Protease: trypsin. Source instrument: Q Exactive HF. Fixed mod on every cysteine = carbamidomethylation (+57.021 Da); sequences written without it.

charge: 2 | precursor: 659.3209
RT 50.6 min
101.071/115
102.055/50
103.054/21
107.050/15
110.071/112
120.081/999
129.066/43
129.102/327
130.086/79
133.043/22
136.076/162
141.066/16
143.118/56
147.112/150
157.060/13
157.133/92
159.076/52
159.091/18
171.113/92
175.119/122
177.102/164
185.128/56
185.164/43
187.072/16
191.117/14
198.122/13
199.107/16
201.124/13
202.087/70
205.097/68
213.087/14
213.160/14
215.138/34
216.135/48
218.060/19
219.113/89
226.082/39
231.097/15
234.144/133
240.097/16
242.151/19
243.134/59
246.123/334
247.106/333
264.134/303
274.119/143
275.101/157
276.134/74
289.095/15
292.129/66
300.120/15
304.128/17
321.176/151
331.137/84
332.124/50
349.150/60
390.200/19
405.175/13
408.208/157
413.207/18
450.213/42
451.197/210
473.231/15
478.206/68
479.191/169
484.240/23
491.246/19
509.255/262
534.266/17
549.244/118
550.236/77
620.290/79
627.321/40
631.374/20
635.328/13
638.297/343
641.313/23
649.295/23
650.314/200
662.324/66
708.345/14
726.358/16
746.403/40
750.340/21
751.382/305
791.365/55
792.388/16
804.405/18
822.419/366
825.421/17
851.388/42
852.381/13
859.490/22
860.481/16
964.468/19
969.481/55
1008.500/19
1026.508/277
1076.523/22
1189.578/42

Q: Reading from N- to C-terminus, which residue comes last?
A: K, that is, lysine.

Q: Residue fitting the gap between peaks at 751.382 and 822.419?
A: It works out to 71.037, which fits alanine (A) (residue mass 71.037).

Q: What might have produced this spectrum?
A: QYGFAIETSSSK (0.99)

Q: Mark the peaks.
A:
mz,ion
101.071,a1
102.055,immonium E
120.081,immonium F
129.102,y1-H2O
130.086,y1-NH3
136.076,immonium Y
147.112,y1
157.133,int(AI-CO)
177.102,int(GF-CO)
185.128,int(AI)
191.117,int(FA-CO)
205.097,int(GF)
213.087,int(ET-H2O)
215.138,int(IE-CO)
216.135,y2-H2O
219.113,int(FA)
231.097,int(ET)
234.144,y2
243.134,int(IE)
264.134,a2
274.119,b2-H2O
275.101,b2-NH3
276.134,int(GFA)
292.129,b2
321.176,y3
331.137,b3-H2O
332.124,b3-NH3
349.150,b3
390.200,y4-H2O
408.208,y4
478.206,b4-H2O
479.191,b4-NH3
491.246,y5-H2O
509.255,y5
549.244,b5-H2O
620.290,y6-H2O
638.297,y6
650.314,p-H2O 2+
662.324,b6-H2O
751.382,y7
791.365,b7-H2O
804.405,y8-H2O
822.419,y8
969.481,y9
1008.500,y10-H2O
1026.508,y10
1189.578,y11
Likely interfering peptide: GEPAQRGDTVLTTDMIDR, 3+, precursor 658.99. Ions: y1 175.119, b2 187.072, y4 534.266, y5 649.295, y6 750.340, y7 851.388, y8 964.468